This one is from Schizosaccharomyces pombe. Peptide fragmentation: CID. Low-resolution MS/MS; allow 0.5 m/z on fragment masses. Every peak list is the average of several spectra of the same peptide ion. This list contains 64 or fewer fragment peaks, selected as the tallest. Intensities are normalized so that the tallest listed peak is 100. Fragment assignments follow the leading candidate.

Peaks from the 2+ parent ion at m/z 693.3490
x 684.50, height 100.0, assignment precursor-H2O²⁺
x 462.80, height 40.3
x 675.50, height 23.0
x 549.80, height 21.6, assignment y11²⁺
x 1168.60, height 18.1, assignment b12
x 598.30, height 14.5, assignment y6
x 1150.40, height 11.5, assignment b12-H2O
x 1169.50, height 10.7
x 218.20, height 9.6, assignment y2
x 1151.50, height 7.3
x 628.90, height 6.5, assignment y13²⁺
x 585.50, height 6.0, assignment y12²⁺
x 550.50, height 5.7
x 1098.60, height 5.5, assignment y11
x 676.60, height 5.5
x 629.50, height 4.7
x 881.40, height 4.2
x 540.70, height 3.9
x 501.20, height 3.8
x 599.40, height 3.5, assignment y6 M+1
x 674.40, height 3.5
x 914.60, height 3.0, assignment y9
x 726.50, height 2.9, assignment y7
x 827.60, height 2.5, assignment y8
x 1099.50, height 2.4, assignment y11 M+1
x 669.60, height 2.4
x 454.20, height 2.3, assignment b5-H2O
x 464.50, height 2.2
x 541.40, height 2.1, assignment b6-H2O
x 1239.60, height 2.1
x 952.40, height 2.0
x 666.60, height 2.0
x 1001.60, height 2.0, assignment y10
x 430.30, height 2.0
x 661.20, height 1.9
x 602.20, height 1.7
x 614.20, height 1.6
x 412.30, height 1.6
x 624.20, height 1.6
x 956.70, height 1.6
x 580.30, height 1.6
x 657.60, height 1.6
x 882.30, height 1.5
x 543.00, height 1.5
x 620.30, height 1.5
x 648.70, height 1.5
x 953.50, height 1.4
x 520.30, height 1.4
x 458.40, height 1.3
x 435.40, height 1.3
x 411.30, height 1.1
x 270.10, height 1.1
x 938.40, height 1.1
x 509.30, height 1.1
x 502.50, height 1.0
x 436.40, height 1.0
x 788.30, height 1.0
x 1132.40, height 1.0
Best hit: ESAPSSTKPAPDAK
Confidence: high, 99%
Mods: none | Calculated monoisotopic mass: 1384.6834 Da | Matched intensity: 58% | Bond coverage: 9 of 13 | Protein match: Probable dihydrolipoyllysine-residue succinyltransferase component of 2-oxoglutarate dehydrogenase complex, mitochondrial (kgd2, O94681) | Residues: 170-183